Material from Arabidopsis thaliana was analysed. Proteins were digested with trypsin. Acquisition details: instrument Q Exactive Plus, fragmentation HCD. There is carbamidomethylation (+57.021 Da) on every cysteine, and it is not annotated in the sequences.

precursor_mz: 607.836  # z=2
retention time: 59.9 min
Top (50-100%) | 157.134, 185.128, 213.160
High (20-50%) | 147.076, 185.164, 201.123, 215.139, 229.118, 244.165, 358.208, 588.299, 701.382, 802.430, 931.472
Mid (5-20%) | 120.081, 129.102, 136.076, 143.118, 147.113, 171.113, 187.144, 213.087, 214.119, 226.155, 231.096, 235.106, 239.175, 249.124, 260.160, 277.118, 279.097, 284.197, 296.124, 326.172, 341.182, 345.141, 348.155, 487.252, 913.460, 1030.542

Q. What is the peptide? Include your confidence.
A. LAVETLTENPK (0.99)

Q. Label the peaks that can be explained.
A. y1-H2O+ 129.102; int(AV-CO) 143.118; y1+ 147.113; a2+ 157.134; int(AV) 171.113; b2+ 185.128; int(TL-CO) 187.144; int(VE-CO) 201.123; int(ET-H2O) 213.087; int(TL) 215.139; y2-H2O+ 226.155; int(VE) 229.118; int(ET) 231.096; y2+ 244.165; b3+ 284.197; y3-NH3+ 341.182; int(TEN) 345.141; y3+ 358.208; y4+ 487.252; y5+ 588.299; y6+ 701.382; y7+ 802.430; y8-H2O+ 913.460; y8+ 931.472; y9+ 1030.542

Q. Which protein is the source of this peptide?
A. Elongation factor Tu, chloroplastic (TUFA, P17745), residues 244 to 254; it is shared, with other genes numbering 2.

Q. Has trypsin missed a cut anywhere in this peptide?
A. No, none.

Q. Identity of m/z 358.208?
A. The signal at m/z 358.208 is annotated y3+: the last 3 residues (NPK), charge 1+.

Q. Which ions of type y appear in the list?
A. y1, y2, y3, y4, y5, y6, y7, y8 and y9.